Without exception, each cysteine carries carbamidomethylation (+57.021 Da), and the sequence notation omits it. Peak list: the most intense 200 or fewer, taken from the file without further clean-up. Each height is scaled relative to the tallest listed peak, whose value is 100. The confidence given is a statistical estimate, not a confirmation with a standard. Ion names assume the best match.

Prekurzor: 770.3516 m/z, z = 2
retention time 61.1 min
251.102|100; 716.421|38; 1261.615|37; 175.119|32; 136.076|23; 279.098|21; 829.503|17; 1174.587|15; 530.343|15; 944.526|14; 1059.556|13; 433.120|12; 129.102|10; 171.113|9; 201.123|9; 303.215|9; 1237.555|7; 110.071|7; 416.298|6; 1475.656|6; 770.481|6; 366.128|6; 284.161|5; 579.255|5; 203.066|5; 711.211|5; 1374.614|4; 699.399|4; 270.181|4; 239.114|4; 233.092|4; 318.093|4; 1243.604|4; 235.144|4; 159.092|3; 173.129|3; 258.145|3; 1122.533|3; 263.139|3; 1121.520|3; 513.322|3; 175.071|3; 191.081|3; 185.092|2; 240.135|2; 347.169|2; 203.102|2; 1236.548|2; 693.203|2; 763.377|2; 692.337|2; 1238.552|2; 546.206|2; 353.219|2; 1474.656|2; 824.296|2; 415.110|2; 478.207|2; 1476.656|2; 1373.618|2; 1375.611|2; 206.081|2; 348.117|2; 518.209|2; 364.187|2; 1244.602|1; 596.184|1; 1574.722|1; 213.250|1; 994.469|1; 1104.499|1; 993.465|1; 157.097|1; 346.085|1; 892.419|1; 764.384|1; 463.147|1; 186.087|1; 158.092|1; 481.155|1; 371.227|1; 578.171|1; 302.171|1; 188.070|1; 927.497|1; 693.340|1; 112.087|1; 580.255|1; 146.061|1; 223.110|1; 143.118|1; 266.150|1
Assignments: 175.119 -> y1 +R, 303.215 -> y2 +K, 416.298 -> y3 +L, 530.343 -> y4 +N, 716.421 -> y5 +W, 829.503 -> y6 +I, 944.526 -> y7 +D, 1059.556 -> y8 +D, 1174.587 -> y9 +D, 1261.615 -> y10 +S, 279.098 -> b2 +DY, 366.128 -> b3 +S, 481.155 -> b4 +D, 596.184 -> b5 +D, 711.211 -> b6 +D, 824.296 -> b7 +I, 158.092 -> y1-NH3, 699.399 -> y5-NH3, 927.497 -> y7-NH3, 1243.604 -> y10-H2O, 348.117 -> b3-H2O, 463.147 -> b4-H2O, 578.171 -> b5-H2O, 693.203 -> b6-H2O, 251.102 -> a2, 175.071 -> internal-SD-CO, 203.066 -> internal-SD, 318.093 -> internal-SDD, 346.085 -> internal-DDD, 433.120 -> internal-SDDD, 112.087 -> immonium R-NH3, 136.076 -> immonium Y, 159.092 -> immonium W, 1244.602 -> y10-H2O isotope
Peptide: DYSDDDIWNLKR, probability 0.90
Matched intensity: 71%; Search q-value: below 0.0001; Observed mass: 1538.689 Da; Order not shown by the fragments: D1-Y2
Further peaks fit a co-eluting peptide: LGVTTVYVTHDQTEALTMGDR, 3+, precursor 769.71. Ions: 171.113 -> b2, 270.181 -> b3, 347.169 -> y3, 371.227 -> b4, 478.207 -> y4, 579.255 -> y5, 692.337 -> y6, 763.377 -> y7, 892.419 -> y8, 993.465 -> y9, 1121.520 -> y10, 1236.548 -> y11, 1373.618 -> y12, 1474.656 -> y13

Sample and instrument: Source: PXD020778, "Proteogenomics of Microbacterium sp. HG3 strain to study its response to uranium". Organism: Microbacterium sp. Protein cleavage by trypsin. The peptides were measured on Q Exactive HF.